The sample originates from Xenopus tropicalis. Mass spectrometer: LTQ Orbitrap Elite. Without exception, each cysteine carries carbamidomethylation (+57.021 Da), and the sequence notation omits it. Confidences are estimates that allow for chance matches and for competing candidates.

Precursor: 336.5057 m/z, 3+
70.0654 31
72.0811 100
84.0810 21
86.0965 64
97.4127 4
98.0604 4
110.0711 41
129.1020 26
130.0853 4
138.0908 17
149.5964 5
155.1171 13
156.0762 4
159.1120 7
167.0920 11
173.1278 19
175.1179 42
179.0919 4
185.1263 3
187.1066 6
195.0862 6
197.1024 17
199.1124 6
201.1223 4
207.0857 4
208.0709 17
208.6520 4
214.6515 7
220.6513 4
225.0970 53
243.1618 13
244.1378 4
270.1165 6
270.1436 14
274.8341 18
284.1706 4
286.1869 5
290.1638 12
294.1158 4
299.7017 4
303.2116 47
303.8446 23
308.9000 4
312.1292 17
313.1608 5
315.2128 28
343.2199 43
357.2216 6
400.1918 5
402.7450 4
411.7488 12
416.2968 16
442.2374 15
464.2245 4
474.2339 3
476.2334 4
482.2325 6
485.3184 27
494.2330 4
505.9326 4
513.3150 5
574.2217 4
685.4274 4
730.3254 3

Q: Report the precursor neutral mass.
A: The calculation (m/z − 1.00728) × 3 returns 1006.495 Da.

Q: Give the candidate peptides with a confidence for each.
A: {"SHSLS[Phospho]IKR": "99%"}

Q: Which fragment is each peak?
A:
imm. K-NH3	84.0810
imm. L/I	86.0965
imm. H	110.0711
int. SL-CO	173.1278
y1+	175.1179
a2+	197.1024
int. SL	201.1223
b2-H2O+	207.0857
y3++	208.6520
b2+	225.0970
y4-H3PO4++	243.1618
y2-NH3+	286.1869
b3-H2O+	294.1158
y5-H3PO4++	299.7017
y2+	303.2116
p-H3PO4+++	303.8446
b3+	312.1292
y6-H3PO4++	343.2199
y7-H3PO4++	411.7488
y3+	416.2968
y4-H3PO4+	485.3184
b5-H3PO4+	494.2330
y6-H3PO4+	685.4274

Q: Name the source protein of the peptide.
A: WD repeat-containing protein 37 (wdr37, A4IIX9), residues 20 to 27.

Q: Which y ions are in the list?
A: y1, y2 and y3.